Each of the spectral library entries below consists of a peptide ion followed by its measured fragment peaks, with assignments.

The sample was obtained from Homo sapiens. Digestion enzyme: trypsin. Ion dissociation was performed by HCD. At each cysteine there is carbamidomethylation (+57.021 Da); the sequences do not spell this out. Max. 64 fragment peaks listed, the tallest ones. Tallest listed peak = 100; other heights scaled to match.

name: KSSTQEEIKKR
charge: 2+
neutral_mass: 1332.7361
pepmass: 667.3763
Mz: [129.10, 129.52, 133.82, 142.35, 161.03, 175.12, 178.29, 198.12, 199.11, 303.17, 303.22, 409.21, 431.31, 472.48, 520.24, 538.25, 539.26, 544.39, 559.81, 575.57, 592.10, 603.33, 604.29, 609.80, 649.36, 658.37, 658.87, 673.44, 802.48, 930.54, 972.33, 1031.58, 1118.63, 1159.64, 1205.65]
rel: [100, 6, 7, 7, 7, 65, 7, 12, 7, 9, 14, 9, 15, 8, 9, 11, 25, 41, 14, 7, 8, 61, 11, 9, 13, 54, 85, 30, 40, 26, 8, 51, 53, 16, 60]
assignment: [null, null, null, null, null, "y1", null, "b2-H2O", "b2-NH3", "b3", "y2", null, "y3", null, null, null, null, "y4", "y9²⁺", null, null, "y10²⁺", null, null, null, "parent-H2O²⁺", "parent-NH3²⁺", "y5", "y6", "y7", null, "y8", "y9", "b10", "y10"]
Reliability: 99%

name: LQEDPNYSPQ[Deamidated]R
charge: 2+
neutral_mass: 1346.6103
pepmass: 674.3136
Mz: [131.12, 175.12, 208.10, 212.10, 214.16, 225.12, 241.08, 242.15, 258.11, 354.17, 355.13, 356.11, 371.19, 373.14, 375.17, 384.19, 401.21, 431.71, 469.19, 486.22, 488.25, 608.77, 617.77, 651.31, 656.79, 665.80, 765.35, 845.38, 860.38, 861.39, 862.41, 977.43, 1088.47, 1106.48, 1217.53, 1218.50]
rel: [18, 4, 5, 4, 3, 16, 1, 52, 4, 2, 2, 2, 8, 4, 2, 2, 15, 7, 4, 12, 23, 10, 3, 6, 6, 4, 4, 2, 4, 2, 100, 21, 5, 55, 5, 3]
assignment: [null, "y1", null, "int(PN)", "a2", "b2-NH3", null, "b2", "int(QE)", "b3-NH3", "int(QED-H2O)", null, "b3", "int(QED)", "int(PNY)", "y3-NH3", "y3", "y7²⁺", "b4-NH3", "b4", "y4", "y10-H2O²⁺", "y10²⁺", "y5", null, "parent-NH3²⁺", "y6", "y7-NH3", "b7", null, "y7", "y8", "y9-H2O", "y9", null, null]
Reliability: 99%